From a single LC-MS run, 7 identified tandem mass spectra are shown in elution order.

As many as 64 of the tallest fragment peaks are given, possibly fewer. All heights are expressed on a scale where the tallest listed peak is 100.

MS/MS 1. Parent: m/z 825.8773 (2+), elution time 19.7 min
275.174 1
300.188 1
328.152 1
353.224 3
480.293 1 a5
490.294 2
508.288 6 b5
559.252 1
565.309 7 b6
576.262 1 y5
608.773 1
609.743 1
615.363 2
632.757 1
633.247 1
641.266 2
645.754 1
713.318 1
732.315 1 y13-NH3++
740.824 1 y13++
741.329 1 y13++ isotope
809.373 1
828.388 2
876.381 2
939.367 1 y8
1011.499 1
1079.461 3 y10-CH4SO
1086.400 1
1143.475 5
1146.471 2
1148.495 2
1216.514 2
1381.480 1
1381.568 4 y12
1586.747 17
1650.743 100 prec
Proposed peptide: AVVTHGFTM[+15.9949]DENGEK (90%)
Formula: C69H107N19O26S
Theoretical neutral mass: 1649.7355 Da
Residues the ladder does not order: A1-V2, T4-H5, T8-D10, E11-K15

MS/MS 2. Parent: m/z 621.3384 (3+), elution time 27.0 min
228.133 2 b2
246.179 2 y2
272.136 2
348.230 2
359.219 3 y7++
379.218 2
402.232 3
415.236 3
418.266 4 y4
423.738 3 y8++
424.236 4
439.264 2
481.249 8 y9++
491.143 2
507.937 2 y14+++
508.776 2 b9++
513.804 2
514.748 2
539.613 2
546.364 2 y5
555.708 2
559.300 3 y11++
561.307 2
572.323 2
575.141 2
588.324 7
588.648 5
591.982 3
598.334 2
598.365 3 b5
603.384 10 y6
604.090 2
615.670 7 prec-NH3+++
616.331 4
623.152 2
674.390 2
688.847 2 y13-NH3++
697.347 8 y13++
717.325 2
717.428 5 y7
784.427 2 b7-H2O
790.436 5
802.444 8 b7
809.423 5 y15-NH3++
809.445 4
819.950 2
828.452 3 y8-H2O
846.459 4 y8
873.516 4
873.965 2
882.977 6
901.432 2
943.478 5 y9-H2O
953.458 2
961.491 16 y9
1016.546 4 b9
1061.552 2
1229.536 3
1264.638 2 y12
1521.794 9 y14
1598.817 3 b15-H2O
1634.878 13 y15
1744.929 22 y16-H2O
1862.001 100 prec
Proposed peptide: VQLKEFGVDENGKATVK (99%)
Formula: C82H136N22O27
Theoretical neutral mass: 1860.9945 Da
Residues the ladder does not order: V1-Q2, A14-T15, V16-K17

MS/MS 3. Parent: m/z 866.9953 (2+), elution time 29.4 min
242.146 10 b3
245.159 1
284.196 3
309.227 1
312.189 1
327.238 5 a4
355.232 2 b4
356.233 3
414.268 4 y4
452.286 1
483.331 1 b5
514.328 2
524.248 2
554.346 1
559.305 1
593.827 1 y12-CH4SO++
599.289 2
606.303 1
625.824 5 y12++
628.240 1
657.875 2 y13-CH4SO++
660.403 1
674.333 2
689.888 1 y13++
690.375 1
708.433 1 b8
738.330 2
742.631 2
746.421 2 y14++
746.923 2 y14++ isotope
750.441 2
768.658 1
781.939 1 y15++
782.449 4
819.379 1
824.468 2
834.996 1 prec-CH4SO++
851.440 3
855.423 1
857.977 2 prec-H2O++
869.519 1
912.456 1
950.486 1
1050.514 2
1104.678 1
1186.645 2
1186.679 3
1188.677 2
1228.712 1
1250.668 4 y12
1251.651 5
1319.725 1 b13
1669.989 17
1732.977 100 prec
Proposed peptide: AVALKPGADHIM[+15.9949]VIGPK (90%)
Formula: C78H133N21O21S
Theoretical neutral mass: 1731.9706 Da
Residues the ladder does not order: A1-V2, P6-A8, D9-V13, I14-K17

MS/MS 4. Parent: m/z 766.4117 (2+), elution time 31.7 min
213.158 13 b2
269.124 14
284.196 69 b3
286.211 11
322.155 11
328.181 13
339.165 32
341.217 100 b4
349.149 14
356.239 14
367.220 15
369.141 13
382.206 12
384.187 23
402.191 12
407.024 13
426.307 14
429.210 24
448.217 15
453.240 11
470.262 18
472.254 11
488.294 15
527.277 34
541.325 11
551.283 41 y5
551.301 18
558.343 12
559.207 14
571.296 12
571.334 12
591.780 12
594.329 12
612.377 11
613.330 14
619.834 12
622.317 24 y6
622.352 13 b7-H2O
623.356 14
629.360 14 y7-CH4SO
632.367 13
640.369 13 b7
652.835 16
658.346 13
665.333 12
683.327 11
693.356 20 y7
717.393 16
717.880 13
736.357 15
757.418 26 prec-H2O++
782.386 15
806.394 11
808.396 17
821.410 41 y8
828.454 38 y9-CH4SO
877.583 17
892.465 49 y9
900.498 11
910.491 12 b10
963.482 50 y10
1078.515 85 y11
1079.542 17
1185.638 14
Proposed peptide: VIAGIDAAQAAGM[+15.9949]TVK (99%)
Formula: C65H114N18O22S
Theoretical neutral mass: 1530.8076 Da
Residues the ladder does not order: V1-I2, G12-K16

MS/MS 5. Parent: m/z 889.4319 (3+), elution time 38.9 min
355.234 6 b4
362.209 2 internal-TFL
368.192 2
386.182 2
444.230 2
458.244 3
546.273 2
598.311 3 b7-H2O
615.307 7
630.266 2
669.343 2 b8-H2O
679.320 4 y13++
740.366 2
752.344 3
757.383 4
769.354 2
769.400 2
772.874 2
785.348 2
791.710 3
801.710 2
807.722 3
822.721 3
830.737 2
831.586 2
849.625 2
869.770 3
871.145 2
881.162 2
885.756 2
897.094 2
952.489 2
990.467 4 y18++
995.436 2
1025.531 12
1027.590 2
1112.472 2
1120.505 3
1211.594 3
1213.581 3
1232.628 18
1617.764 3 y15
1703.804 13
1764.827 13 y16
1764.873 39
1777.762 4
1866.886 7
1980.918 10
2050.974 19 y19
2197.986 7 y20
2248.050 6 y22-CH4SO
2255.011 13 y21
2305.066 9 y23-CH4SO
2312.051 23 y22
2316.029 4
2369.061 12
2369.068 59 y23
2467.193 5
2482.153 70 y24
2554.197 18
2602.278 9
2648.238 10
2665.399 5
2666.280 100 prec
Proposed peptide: LAIGGGM[+15.9949]ANTFLFAQGHDVGGSLC[+57.0215]EK (90%)
Formula: C115H180N32O37S2
Theoretical neutral mass: 2665.2629 Da
Residues the ladder does not order: L1-A2, N9-T10, L12-F13, A14-K26

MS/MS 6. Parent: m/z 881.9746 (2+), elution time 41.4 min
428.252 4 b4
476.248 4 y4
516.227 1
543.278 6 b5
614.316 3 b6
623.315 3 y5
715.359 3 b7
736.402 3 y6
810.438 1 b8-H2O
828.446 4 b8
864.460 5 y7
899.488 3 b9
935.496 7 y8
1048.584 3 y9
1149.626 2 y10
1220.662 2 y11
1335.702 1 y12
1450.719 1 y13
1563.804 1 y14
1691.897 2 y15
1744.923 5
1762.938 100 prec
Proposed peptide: AKLDDATLAQLFTEAR (99%)
Formula: C77H127N21O26
Theoretical neutral mass: 1761.9261 Da
Residues the ladder does not order: T13-R16

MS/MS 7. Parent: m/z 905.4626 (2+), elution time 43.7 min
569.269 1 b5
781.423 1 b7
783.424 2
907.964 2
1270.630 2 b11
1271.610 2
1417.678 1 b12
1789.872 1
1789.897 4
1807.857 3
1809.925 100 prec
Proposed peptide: ERPADVISLC[+57.0215]EFFVK (90%)
Formula: C82H128N20O24S
Theoretical neutral mass: 1808.9131 Da
Residues the ladder does not order: E1-D5, V6-I7, S8-E11, F13-K15

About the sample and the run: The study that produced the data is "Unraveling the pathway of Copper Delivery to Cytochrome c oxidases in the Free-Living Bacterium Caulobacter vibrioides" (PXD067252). The sample was taken from Caulobacter vibrioides NA1000. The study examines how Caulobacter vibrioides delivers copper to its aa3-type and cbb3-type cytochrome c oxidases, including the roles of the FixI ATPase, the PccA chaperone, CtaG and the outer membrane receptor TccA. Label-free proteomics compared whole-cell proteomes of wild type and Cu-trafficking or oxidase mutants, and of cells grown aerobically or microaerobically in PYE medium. Conditions of this sample: strain: NA1000; material: whole cells. Proteins were cut into peptides with trypsin. Instrument used: timsTOF Pro.